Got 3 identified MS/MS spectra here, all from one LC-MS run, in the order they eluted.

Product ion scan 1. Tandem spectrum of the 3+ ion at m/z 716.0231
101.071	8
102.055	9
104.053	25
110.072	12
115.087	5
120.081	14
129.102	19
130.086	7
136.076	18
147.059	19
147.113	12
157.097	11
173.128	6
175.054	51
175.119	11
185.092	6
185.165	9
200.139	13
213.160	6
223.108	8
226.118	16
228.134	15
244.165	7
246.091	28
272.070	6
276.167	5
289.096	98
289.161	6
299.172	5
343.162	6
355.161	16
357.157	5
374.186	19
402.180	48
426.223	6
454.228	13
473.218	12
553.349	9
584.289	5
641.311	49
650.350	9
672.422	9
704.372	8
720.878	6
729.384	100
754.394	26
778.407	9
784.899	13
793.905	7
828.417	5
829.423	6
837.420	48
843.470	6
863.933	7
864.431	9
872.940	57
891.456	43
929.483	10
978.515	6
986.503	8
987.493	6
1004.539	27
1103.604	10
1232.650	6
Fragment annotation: 175.119 y(1) +R, 289.161 y(2) +N, 426.223 y(3) +H, 584.289 y(5) +SA, 641.311 y(6) +G, 754.394 y(7) +I, 891.456 y(8) +H, 1004.539 y(9) +L, 1103.604 y(10) +V, 1232.650 y(11) +E, 729.384 y(13)++ +PQ, 793.905 y(14)++ +E, 837.420 y(15)++ +S, 872.940 y(16)++ +A, 929.483 y(17)++ +L, 986.503 y(18)++ +N, 175.054 b(1) +(+43.01)-M, 289.096 b(2) +N, 402.180 b(3) +L, 473.218 b(4) +A, 784.899 y(14)-H2O++, 828.417 y(15)-H2O++, 863.933 y(16)-H2O++, 864.431 y(16)-NH3++, 272.070 b(2)-NH3, 147.059 a(1), 374.186 a(3), 185.165 int VL-CO, 200.139 int NL-CO, 213.160 int VL, 226.118 int PQ, 228.134 int NL, 299.172 int NLA, 355.161 int EPQ, 454.228 int PQEV, 704.372 int PQEVLH, 101.071 immonium Q, 102.055 immonium E, 104.053 immonium M, 110.072 immonium H
Potential peptides:
1) (+43.01)-MNLASEPQEVLHIGSAHNR, probability 0.99

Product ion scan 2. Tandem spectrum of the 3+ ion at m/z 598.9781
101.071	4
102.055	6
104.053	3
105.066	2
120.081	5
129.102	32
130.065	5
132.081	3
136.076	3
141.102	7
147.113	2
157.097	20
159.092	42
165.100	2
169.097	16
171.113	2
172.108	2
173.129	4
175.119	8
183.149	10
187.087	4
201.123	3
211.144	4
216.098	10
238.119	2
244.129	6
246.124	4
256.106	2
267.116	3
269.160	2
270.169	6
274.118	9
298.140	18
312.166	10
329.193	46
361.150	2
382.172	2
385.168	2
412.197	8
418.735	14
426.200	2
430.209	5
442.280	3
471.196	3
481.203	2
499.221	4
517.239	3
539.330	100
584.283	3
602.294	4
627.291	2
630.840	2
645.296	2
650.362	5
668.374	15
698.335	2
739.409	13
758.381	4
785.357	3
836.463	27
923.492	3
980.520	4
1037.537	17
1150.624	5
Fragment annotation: 175.119 y(1) +R, 329.193 y(3) +PG, 165.100 y(3)++, 442.280 y(4) +I, 539.330 y(5) +P, 270.169 y(5)++, 668.374 y(6) +E, 739.409 y(7) +A, 836.463 y(8) +P, 418.735 y(8)++, 923.492 y(9) +S, 980.520 y(10) +G, 1037.537 y(11) +G, 1150.624 y(12) +L, 157.097 b(1) +(+43.01)-L, 244.129 b(2) +S, 430.209 b(3) +W, 517.239 b(4) +S, 645.296 b(5) +Q, 758.381 b(6) +L, 312.166 y(3)-NH3, 650.362 y(6)-H2O, 630.840 y(13)-H2O++, 412.197 b(3)-H2O, 627.291 b(5)-H2O, 129.102 a(1), 141.102 int PA-CO, 169.097 int PA, 171.113 int LG, 183.149 int PI-CO, 211.144 int PI, 216.098 int SQ, 246.124 int SW-CO, 256.106 int SW-H2O, 274.118 int SW, 298.140 int PAE, 361.150 int SWS, 101.071 immonium Q, 102.055 immonium E, 159.092 immonium W
Potential peptides:
1) (+43.01)-LSWSQLGGSPAEPIPGR, probability 0.99

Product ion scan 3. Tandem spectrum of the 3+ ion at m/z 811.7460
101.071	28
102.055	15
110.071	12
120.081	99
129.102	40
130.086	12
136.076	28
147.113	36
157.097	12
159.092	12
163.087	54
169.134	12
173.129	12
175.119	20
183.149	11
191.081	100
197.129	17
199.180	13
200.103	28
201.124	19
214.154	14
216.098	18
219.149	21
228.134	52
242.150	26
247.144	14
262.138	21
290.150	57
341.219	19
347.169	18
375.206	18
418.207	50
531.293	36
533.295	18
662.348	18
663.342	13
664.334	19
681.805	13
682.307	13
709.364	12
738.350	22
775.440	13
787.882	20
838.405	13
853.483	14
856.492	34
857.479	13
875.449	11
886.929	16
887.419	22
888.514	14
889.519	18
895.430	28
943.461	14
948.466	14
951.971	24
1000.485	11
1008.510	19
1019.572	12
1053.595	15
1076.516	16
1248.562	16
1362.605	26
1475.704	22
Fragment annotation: 147.113 y(1) +K, 262.138 y(2) +D, 533.295 y(5) +SAL, 664.334 y(6) +M, 948.466 y(8) +HF, 1076.516 y(9) +Q, 1248.562 y(11) +GD, 1362.605 y(12) +N, 681.805 y(12)++, 1475.704 y(13) +L, 738.350 y(13)++, 787.882 y(14)++ +V, 838.405 y(15)++ +T, 895.430 y(16)++ +N, 951.971 y(17)++ +I, 1008.510 y(18)++ +L, 191.081 b(1) +(+43.01)-F, 290.150 b(2) +V, 418.207 b(3) +Q, 531.293 b(4) +L, 129.102 y(1)-H2O, 130.086 y(1)-NH3, 886.929 y(16)-NH3++, 943.461 y(17)-NH3++, 1053.595 b(9)-H2O, 163.087 a(1), 173.129 int TV-CO, 201.124 int TV, 214.154 int QL-CO, 216.098 int NT, 228.134 int VQ, 242.150 int QL, 341.219 int VQL, 101.071 immonium Q, 110.071 immonium H, 120.081 immonium F, 682.307 y(12)++ isotope
Potential peptides:
1) (+43.01)-FVQLINTVLNGDQHFMSALDK, probability 0.99

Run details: The sample was sourced from Homo sapiens. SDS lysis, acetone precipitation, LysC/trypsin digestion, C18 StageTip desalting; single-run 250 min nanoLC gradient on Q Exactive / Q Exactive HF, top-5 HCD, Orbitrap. Cleaved with trypsin. Fragmentation mode: HCD.